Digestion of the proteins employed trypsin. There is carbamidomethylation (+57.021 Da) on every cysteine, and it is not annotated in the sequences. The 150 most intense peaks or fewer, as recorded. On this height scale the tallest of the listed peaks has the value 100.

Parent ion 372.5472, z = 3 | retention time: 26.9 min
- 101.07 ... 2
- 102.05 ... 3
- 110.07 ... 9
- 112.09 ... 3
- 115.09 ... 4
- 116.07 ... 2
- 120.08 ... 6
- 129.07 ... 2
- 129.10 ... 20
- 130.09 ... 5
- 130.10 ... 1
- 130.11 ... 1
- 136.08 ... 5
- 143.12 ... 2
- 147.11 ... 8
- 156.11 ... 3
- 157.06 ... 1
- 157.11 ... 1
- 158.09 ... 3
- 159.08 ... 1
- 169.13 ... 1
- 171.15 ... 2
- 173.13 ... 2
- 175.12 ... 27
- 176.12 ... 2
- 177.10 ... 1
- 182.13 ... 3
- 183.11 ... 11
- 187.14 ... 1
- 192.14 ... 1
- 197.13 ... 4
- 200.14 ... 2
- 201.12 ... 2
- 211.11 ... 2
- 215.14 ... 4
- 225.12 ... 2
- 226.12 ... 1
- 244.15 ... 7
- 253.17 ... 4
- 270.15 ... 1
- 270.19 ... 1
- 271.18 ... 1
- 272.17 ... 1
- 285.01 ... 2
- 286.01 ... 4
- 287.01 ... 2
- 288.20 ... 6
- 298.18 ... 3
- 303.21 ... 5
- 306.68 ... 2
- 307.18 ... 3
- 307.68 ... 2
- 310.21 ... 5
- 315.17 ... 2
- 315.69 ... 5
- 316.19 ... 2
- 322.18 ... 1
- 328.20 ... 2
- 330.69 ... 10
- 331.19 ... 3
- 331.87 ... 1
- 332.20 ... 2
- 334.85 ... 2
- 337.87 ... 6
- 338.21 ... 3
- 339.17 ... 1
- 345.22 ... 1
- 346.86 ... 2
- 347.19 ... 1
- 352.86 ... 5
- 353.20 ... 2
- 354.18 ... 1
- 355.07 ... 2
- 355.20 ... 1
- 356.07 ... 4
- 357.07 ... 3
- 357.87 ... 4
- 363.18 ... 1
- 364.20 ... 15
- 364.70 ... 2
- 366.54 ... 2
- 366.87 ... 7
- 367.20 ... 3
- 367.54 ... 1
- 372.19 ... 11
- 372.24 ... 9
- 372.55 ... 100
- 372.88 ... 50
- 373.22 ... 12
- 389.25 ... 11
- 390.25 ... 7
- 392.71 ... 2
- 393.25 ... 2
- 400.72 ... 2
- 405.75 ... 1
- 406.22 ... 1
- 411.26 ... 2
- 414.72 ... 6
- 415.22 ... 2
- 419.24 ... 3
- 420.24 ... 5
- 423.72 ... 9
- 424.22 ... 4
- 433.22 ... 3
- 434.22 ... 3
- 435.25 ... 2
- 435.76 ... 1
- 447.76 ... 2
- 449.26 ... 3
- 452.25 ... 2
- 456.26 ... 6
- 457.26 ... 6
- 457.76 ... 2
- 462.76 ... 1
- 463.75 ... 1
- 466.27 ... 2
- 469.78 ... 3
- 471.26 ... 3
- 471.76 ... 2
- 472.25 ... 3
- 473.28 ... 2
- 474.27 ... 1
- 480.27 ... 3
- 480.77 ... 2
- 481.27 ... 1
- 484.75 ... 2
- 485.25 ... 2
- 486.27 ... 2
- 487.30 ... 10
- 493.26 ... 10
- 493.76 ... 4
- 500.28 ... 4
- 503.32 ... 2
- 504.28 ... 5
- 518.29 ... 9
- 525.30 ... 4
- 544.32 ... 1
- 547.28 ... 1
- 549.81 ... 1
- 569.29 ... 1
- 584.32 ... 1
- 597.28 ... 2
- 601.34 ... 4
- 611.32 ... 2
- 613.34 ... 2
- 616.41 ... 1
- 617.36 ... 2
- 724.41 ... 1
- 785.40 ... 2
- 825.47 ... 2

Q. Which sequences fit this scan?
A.
1. IRADRDTIR	high, 99%

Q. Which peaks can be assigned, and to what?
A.
175.12	y1
288.20	y2
389.25	y3
504.28	y4
330.69	y5 2+
423.72	y7 2+
334.85	y8 3+
270.19	b2
456.26	b4
306.68	b5 2+
414.72	b7 2+
471.26	b8 2+
157.11	y1-H2O
158.09	y1-NH3
271.18	y2-NH3
486.27	y4-H2O
493.26	y8-NH3 2+
253.17	b2-NH3
366.54	prec-H2O 3+
366.87	prec-NH3 3+
372.55	prec 3+
112.09	imm. R-NH3
176.12	y1 isotope
331.19	y5 2+ isotope
367.20	prec-NH3 3+ isotope
367.54	prec-NH3 3+ 2nd isotope
372.88	prec 3+ isotope
373.22	prec 3+ 2nd isotope
415.22	b7 2+ isotope
424.22	y7 2+ isotope
471.76	b8 2+ isotope
493.76	y8-NH3 2+ isotope